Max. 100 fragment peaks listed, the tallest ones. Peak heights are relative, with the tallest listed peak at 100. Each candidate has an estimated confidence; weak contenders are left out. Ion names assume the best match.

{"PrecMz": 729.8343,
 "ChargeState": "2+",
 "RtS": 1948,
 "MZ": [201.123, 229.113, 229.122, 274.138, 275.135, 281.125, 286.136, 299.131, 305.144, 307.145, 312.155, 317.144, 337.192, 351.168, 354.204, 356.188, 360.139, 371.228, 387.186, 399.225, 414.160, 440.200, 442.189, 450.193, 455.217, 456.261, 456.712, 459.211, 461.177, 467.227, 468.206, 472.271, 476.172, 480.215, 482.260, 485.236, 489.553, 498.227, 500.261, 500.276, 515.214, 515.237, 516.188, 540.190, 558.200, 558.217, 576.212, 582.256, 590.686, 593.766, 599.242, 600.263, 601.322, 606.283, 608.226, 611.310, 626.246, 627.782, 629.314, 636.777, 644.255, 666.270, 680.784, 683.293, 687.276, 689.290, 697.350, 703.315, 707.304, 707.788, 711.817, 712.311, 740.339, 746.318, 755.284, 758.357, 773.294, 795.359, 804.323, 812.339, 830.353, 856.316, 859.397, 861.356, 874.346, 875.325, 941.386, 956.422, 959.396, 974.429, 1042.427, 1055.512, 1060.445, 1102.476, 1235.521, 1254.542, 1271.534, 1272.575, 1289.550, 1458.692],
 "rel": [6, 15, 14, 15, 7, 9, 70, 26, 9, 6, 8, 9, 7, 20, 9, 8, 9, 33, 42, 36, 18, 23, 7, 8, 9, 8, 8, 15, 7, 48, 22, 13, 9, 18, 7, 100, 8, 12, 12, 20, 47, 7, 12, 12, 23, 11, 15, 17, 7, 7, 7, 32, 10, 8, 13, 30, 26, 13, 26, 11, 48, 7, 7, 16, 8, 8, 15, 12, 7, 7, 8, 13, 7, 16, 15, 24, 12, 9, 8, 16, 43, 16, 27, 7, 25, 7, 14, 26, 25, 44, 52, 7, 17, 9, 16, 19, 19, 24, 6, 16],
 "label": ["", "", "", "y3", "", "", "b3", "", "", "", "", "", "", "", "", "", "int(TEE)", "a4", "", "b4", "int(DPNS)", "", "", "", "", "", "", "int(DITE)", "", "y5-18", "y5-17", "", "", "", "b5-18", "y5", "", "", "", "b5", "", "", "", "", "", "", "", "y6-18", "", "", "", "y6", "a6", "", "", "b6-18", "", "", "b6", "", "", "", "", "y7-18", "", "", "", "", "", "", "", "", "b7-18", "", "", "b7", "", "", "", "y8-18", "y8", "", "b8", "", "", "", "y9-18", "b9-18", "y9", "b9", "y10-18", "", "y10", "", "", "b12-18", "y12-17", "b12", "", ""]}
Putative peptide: GIDITEETDPNSPA
P(correct): 0.99
Modified residues: none
Elemental formula: C60H95N15O27
Theoretical neutral mass: 1457.6522 Da
Mass error: +1.3 ppm
Bond coverage: 9 of 13
Source protein: Amino acid permease (CCNA_01242, A0A0H3C7N3)
Precursor neutral mass: 1457.654 Da
Residues the ladder does not order: G1-D3, P10-N11, P13-A14

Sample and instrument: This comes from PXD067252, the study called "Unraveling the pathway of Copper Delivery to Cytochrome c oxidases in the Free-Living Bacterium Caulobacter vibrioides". Organism: Caulobacter vibrioides NA1000. Peptides were produced with trypsin as the protease. Instrument: timsTOF Pro.